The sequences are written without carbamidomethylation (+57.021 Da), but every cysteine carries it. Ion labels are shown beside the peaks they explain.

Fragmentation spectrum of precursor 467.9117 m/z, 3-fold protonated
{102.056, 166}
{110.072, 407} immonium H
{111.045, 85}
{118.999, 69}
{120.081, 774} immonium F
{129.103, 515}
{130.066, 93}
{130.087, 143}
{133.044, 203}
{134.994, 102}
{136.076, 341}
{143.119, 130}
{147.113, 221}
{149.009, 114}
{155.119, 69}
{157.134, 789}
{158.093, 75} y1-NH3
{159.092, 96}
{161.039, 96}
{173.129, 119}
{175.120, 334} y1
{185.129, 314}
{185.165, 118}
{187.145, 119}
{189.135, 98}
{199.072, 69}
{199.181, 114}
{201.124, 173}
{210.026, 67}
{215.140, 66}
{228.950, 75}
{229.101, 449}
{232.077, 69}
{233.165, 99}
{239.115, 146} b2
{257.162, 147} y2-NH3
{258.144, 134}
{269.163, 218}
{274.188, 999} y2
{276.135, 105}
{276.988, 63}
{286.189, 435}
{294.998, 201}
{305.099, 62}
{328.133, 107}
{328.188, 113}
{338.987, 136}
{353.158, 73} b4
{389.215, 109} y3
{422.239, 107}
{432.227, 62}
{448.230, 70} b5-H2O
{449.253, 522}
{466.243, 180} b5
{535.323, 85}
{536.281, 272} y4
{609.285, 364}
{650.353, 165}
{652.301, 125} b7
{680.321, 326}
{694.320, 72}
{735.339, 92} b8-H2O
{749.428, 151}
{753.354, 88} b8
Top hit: HTGGLADTIFDVR
Conf.: firm
Mods: none; Calculated mass: 1400.7048 Da; Error: +6.0 ppm; Cleavages seen: 9 of 12; Protein match: Glycogen synthase (glgA, Q1Q6L2); Observed mass: 1400.713 Da; Order not shown by the fragments: H1-T2, A6-D7

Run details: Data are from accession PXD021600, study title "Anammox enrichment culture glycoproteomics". Species in the dataset: Candidatus Kuenenia stuttgartensis and Candidatus Brocadia sapporoensis. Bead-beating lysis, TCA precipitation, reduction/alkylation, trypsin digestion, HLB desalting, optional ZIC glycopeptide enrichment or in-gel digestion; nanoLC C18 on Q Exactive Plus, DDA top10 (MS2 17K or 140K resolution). Sample conditions: material: enrichment culture biomass. The enzyme used for digestion was trypsin. The technique used to fragment the peptides was HCD.